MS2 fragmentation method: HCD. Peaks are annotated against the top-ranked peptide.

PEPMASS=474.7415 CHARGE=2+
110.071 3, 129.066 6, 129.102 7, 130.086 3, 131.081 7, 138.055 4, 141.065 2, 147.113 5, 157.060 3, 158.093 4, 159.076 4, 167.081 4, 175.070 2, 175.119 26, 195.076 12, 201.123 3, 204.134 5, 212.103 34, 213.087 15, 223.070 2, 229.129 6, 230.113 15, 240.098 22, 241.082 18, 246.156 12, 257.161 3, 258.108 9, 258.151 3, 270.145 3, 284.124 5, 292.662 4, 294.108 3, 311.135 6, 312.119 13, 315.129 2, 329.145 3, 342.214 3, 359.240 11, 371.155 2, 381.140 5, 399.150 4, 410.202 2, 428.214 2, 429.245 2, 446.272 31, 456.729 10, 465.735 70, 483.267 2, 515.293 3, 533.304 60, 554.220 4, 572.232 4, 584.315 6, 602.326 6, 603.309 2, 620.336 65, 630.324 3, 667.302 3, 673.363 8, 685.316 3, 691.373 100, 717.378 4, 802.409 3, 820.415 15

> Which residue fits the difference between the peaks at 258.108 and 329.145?
Gap of 71.037 observed, consistent with residue mass 71.037 for alanine (A).

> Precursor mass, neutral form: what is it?
The neutral mass is 947.468 Da, from (m/z − 1.00728) × 2.

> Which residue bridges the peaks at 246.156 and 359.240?
For a gap of 113.084, the match is leucine or isoleucine (L/I), with residue mass 113.084.

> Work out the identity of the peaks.
* 131.081 = AS-CO internal
* 141.065 = AS-H2O internal
* 157.060 = SS-H2O internal
* 158.093 = y1-NH3
* 159.076 = AS internal
* 175.070 = SS internal
* 175.119 = y1
* 201.123 = SL internal
* 229.129 = y2-NH3
* 230.113 = a2
* 240.098 = b2-H2O
* 241.082 = b2-NH3
* 246.156 = y2
* 258.108 = b2
* 258.151 = y5-H2O++
* 311.135 = b3-H2O
* 312.119 = b3-NH3
* 329.145 = b3
* 342.214 = y3-NH3
* 359.240 = y3
* 399.150 = b4-NH3
* 429.245 = y4-NH3
* 446.272 = y4
* 465.735 = precursor-H2O++
* 515.293 = y5-H2O
* 533.304 = y5
* 572.232 = b6-H2O
* 602.326 = y6-H2O
* 603.309 = y6-NH3
* 620.336 = y6
* 673.363 = y7-H2O
* 685.316 = b7-H2O
* 691.373 = y7
* 802.409 = y8-H2O
* 820.415 = y8

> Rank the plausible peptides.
{"QEASSSLAR": "99%"}

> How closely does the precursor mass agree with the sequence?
+1.3 ppm, based on a calculated m/z of 474.7409.

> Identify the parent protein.
Nuclear body protein SP140 (SP140, Q13342), residues 341 to 349.

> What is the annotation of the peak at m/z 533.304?
m/z 533.304 is labelled y5, which refers to the last 5 residues (SSLAR), charge 1+.

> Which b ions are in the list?
b2 and b3.